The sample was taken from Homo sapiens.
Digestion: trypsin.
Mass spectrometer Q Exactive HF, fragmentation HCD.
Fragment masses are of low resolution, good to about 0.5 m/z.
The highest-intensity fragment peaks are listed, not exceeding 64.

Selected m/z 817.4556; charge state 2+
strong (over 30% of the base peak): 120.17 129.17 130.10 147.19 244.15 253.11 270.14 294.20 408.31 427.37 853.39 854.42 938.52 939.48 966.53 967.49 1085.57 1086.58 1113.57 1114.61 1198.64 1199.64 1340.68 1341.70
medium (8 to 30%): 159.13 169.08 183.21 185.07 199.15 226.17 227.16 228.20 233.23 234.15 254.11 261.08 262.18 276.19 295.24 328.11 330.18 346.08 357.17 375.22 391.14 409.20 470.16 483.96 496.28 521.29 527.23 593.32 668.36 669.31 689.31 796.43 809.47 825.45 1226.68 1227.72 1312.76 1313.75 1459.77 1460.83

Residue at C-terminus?
Lysine, written K.

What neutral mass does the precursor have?
Computed: 1632.897 Da. Method: (m/z − 1.00728) × 2.

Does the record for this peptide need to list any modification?
No modification to report.

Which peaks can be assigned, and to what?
{"y1 +K": 147.19, "y2 +F": 294.20, "y3 +N": 408.31, "y4 +L": 521.29, "y8": 966.53, "b2 +LR": 270.14, "b4 +PE": 496.28, "b7 +TAQ": 796.43, "b8 +G": 853.39, "b8^2": 427.37, "b10 +IF": 1113.57, "b11 +L": 1226.68, "b12 +N": 1340.68, "y1-H2O": 129.17, "y2-H2O": 276.19, "y3-NH3": 391.14, "b2-NH3": 253.11, "a8": 825.45, "a12": 1312.76, "a13": 1459.77, "y8^2 or b9^2": 483.96, "b6 or y5": 668.36, "imm F": 120.17, "b8 isotope": 854.42, "y8 isotope": 967.49, "b10 isotope": 1114.61, "b11 isotope": 1227.72, "b12 isotope": 1341.70}

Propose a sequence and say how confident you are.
{"LRPETAQGIFLNFK": 0.99}

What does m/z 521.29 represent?
The ion at m/z 521.29 is y4, corresponding to the last 4 residues (LNFK), charge 1+.

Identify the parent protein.
Glycine--tRNA ligase (GARS1, P41250), residues 296 to 309.

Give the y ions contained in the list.
y1, y2, y3, y4 and y8.